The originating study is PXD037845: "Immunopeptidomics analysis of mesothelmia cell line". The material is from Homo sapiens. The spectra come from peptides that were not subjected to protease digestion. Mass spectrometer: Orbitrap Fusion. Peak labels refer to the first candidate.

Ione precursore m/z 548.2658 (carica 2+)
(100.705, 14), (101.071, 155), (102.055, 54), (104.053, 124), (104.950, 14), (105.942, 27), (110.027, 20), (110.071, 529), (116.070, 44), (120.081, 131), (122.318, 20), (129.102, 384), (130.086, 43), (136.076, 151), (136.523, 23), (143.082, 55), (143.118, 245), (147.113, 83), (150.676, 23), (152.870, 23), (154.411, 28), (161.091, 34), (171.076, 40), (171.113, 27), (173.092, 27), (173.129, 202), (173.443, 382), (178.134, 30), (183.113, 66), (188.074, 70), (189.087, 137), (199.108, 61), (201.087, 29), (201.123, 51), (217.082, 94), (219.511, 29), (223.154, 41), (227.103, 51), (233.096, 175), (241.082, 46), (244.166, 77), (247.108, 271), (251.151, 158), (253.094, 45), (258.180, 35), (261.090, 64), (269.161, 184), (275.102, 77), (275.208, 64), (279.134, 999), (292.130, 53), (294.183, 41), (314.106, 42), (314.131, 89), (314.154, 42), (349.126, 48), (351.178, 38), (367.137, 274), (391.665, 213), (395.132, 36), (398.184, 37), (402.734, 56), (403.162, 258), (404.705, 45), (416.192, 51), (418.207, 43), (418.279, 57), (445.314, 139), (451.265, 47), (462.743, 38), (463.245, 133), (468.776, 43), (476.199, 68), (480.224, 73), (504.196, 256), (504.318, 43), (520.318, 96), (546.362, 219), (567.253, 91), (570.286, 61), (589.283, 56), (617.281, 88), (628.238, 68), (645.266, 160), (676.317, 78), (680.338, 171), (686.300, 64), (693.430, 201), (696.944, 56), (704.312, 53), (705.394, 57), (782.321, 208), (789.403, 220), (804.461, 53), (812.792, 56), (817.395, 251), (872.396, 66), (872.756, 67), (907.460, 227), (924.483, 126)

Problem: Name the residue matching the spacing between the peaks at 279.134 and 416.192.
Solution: The residue matching the gap of 137.058 is histidine (H), residue mass 137.059.

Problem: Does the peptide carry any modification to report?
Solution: No, nothing to report.

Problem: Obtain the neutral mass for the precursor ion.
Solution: Multiplying (m/z − 1.00728) by 2 gives a neutral mass of 1094.517 Da.

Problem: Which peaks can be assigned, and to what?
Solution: 279.134 y2 +PY | 416.192 y3 +H | 645.266 y5 +ND | 782.321 y6 +H | 391.665 y6++ | 201.123 b2 +LS | 451.265 b4 +LH | 680.338 b6 +ND | 817.395 b7 +H | 398.184 y3-H2O | 628.238 y5-NH3 | 314.131 y5-H2O++ | 183.113 b2-H2O | 173.129 a2 | 789.403 a7 | 367.137 int HND | 480.224 int LHND | 504.196 int HNDH | 110.071 Imm-H | 136.076 Imm-Y

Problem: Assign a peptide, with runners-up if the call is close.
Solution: LSLHNDHPY (strong)

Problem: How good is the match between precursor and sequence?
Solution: The error is +2.3 ppm, given a calculated m/z of 548.2645.

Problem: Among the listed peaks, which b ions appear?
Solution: b2, b4, b6 and b7.

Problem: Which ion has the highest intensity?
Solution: The m/z 279.134 peak is y2, meaning the last 2 residues (PY), charge 1+.